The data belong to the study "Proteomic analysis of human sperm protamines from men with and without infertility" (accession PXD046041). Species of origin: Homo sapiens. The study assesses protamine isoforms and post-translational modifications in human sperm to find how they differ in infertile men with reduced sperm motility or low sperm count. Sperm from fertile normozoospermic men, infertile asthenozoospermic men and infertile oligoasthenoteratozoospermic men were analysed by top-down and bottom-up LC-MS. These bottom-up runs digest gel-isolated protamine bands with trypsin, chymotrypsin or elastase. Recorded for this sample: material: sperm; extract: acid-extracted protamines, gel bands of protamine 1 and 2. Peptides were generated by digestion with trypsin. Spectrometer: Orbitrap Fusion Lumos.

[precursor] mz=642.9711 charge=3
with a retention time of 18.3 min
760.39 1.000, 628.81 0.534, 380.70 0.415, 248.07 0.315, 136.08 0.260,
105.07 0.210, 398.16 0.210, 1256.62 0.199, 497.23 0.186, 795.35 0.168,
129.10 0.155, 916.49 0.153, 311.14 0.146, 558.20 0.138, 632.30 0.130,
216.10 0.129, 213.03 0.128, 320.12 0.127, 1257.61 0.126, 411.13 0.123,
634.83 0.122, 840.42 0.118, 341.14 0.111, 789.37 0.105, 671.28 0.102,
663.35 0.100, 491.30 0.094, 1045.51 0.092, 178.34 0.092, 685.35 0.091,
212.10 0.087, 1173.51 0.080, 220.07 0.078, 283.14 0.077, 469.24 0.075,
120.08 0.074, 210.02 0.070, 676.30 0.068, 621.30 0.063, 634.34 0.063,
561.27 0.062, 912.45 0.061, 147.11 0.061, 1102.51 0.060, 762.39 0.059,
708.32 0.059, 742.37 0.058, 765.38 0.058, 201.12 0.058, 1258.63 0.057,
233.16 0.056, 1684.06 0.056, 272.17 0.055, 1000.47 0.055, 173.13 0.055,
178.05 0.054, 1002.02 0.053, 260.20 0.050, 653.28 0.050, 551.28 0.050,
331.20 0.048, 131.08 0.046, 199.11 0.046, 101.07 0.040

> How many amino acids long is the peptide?
Peptide length = 17 residues.

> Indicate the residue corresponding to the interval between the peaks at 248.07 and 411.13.
The interval measures 163.06 and matches tyrosine (Y), residue mass 163.06.

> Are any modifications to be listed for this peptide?
Yes, carbamidomethylation on C2.

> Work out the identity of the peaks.
147.11: y1 | 491.30: y4 | 663.35: y6 | 760.39: y7 | 380.70: y7(2+) | 916.49: y9 | 1045.51: y10 | 1256.62: y12 | 628.81: y12(2+) | 685.35: y13(2+) | 840.42: y15(2+) | 248.07: b2 | 411.13: b3 | 558.20: b4 | 671.28: b5 | 129.10: y1-18 | 742.37: y7-18 | 653.28: b5-18 | 220.07: a2 | 212.10: internal PN | 283.14: internal YF-28 | 311.14: internal YF | 341.14: internal PNE | 398.16: internal PNEG | 497.23: internal PNEGV | 120.08: immonium F | 136.08: immonium Y

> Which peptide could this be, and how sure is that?
SC[+57.0215]YFIPNEGVPGDSTRK
Confidence: almost certain, 99%

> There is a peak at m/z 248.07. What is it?
The signal at m/z 248.07 corresponds to b2, namely the first 2 residues (SC), charge 1+.

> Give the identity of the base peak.
Ion: y7. m/z: 760.39. Corresponds to the last 7 residues (PGDSTRK), charge 1+.

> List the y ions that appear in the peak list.
y1, y4, y6, y7, y9, y10, y12, y13 and y15.

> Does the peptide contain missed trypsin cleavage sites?
1 (after R16).